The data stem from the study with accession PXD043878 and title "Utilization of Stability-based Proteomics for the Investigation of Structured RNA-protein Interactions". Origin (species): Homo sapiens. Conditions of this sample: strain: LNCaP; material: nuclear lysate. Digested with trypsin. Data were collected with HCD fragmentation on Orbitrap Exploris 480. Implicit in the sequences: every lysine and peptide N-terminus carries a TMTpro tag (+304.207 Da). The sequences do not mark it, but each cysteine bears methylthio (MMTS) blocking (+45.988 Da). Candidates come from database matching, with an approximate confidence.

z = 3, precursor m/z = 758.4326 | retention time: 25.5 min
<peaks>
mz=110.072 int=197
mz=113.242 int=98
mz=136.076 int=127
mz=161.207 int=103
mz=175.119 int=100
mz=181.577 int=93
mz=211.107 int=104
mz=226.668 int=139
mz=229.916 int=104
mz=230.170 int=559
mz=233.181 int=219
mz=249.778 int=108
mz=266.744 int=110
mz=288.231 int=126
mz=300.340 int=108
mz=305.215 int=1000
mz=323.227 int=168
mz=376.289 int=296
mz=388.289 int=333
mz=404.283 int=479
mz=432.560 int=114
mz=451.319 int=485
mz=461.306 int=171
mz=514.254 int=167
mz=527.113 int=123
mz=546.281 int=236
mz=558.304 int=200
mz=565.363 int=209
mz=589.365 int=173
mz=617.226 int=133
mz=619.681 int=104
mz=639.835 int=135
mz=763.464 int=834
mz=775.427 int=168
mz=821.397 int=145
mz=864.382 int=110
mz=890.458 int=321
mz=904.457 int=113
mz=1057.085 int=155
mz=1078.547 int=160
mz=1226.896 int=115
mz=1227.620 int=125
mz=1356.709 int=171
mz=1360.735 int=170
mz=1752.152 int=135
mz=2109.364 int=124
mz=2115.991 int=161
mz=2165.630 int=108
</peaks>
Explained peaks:
* 451.319 = y1
* 565.363 = y2
* 763.464 = y4
* 404.283 = b1
* 461.306 = b2
* 589.365 = b3
* 775.427 = b5
* 890.458 = b6
* 1078.547 = b8
* 376.289 = a1
* 305.215 = intact tag
Top candidate: VGQADDSTKPTNK (prob. 99%)
Modified residues: only the fixed ones
Molecular formula: C79[13C]21H168N20[15N]6O32
Theoretical neutral mass: 2272.2845 Da
Precursor mass error: -3.7 ppm
Explained intensity: 43%
Cleavages seen: 9 of 12
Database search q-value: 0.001
Organism: Homo sapiens
Stretches of unproven order: A4-D5, S7-T8, P10-T11